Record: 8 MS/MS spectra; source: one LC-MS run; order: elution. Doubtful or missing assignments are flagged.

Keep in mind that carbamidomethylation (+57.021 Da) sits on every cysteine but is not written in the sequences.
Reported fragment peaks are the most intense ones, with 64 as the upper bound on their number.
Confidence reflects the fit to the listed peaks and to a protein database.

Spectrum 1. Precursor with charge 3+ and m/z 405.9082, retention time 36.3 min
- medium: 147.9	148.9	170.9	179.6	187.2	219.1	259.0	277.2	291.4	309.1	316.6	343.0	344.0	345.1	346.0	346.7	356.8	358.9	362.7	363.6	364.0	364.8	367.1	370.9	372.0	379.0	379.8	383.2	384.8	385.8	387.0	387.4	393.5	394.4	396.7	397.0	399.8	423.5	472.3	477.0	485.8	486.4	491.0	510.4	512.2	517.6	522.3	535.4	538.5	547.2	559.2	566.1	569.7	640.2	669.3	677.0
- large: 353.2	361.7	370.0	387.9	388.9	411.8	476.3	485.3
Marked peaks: 476.3 -> y4, 361.7 -> b6-H2O(2+)
Best hit: FLTLHKLSEK, good
Elemental formula: C57H94N14O15
Backbone bonds with an ion: 1 of 9

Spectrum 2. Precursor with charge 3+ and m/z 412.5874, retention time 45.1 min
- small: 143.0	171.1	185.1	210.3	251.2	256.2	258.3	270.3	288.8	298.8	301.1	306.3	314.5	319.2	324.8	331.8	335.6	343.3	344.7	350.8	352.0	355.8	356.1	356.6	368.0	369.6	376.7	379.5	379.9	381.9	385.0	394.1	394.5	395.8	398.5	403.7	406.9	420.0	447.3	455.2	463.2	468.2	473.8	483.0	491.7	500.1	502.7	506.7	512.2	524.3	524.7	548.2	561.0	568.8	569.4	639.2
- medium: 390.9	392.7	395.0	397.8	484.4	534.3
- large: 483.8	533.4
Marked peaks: 403.7 -> b8(2+)
Best hit: [-17.0265]-QLLGVLVVQQR, tentative

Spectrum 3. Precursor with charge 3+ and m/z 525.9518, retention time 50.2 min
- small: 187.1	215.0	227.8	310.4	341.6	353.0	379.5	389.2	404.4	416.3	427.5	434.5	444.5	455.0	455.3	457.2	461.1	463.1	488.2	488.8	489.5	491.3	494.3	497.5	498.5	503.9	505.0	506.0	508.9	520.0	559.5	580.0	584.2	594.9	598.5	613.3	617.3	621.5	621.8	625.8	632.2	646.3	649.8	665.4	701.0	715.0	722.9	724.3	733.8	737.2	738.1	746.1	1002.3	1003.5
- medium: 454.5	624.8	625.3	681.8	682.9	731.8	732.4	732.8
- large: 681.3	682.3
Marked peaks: -
Best hit: unassigned

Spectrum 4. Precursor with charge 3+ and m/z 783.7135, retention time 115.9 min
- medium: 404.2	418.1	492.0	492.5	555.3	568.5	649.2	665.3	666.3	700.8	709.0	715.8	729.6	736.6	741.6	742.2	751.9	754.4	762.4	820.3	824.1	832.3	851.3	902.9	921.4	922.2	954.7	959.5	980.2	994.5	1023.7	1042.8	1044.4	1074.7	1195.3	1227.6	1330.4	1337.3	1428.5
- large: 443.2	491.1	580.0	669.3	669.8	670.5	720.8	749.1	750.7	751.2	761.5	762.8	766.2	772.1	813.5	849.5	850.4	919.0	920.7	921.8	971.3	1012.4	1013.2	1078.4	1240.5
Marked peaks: 404.2 -> y3 +EQK, 491.1 -> y4 +S, 820.3 -> y7 +DTL, 921.4 -> y8 +T, 1240.5 -> y11 +YGV, 669.8 -> y12(2+) +P, 750.7 -> y13(2+) +Y, 980.2 -> y19(2+), 1044.4 -> y20(2+) +Q, 849.5 -> b9, 1012.4 -> b10 +Y, 555.3 -> b11(2+) +P, 665.3 -> b13(2+) +YG, 1428.5 -> b14 +V, 832.3 -> b9-NH3, 994.5 -> b10-H2O
Best hit: VYQGSSGAVYPYGVTDTLSEQK, good
Elemental formula: C104H157N25O37
Backbone bonds with an ion: 10 of 21

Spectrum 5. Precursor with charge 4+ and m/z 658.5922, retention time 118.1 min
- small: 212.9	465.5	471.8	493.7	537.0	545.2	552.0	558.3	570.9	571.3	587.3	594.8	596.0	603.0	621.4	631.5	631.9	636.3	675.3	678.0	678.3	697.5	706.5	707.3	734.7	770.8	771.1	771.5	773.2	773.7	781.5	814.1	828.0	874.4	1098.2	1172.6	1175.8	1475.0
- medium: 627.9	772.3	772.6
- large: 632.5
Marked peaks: 571.3 -> b6, 770.8 -> b16(2+), 828.0 -> b17(2+) +D
Best hit: GSDLVVTAIAEGRKAADGIM[+15.9949]NWLEV, tentative

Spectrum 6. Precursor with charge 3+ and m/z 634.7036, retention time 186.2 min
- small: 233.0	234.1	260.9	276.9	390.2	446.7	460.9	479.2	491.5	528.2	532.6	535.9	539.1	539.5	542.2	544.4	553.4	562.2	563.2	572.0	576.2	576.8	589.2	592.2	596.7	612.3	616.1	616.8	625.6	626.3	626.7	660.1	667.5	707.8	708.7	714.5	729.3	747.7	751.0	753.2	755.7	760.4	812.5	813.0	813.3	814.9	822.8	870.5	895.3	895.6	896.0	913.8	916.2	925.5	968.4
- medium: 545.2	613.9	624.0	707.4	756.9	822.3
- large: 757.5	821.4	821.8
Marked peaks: 479.2 -> y9(2+), 707.4 -> y13(2+), 757.5 -> y14(2+) +V, 821.4 -> y15(2+) +E, 895.3 -> y16(2+) +F, 390.2 -> b3 +LFE
Best hit: LFEVEVEVVNTLVVKGK, good
Elemental formula: C88H148N20O26
Backbone bonds with an ion: 5 of 16

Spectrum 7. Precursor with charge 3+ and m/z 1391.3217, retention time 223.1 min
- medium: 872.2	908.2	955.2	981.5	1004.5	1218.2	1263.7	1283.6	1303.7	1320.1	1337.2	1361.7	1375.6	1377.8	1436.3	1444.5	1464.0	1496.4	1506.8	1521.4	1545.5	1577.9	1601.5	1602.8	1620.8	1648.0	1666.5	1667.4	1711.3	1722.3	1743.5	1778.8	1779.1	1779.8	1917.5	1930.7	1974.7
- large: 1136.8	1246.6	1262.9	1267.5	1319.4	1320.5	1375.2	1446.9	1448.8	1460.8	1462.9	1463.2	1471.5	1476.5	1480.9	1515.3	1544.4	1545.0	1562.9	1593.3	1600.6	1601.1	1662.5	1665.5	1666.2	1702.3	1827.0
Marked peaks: 981.5 -> y9, 1262.9 -> y21(2+), 1319.4 -> y22(2+) +L, 1375.6 -> y23(2+) +L, 1462.9 -> y25(2+) +SS, 1544.4 -> y26(2+) +Y, 1600.6 -> y27(2+) +L, 1665.5 -> y28(2+) +E, 1722.3 -> y29(2+) +L, 1779.1 -> y30(2+) +N, 1620.8 -> a14
Best hit: LNEQMNLELYSSLLYQQMSAWCSYHTFEGAAAFLR, good
Elemental formula: C187H275N47O56S3
Backbone bonds with an ion: 10 of 34

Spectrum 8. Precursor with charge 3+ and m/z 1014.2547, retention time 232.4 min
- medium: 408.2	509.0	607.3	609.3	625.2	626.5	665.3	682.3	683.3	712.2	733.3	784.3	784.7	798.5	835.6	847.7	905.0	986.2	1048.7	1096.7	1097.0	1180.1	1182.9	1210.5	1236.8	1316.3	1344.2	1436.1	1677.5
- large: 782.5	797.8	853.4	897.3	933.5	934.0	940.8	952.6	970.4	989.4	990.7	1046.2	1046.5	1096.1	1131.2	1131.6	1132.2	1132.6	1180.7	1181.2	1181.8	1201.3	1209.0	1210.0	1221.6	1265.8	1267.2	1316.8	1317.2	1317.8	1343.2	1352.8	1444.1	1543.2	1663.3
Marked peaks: -
Best hit: unidentified

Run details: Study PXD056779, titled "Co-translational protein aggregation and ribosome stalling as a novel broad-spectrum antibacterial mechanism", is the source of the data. organism=Escherichia coli. Sample details: material: cells. The protein sample was treated with trypsin for digestion. Recorded on LTQ Orbitrap Elite. MS2 resolution: low (0.5 m/z tolerance).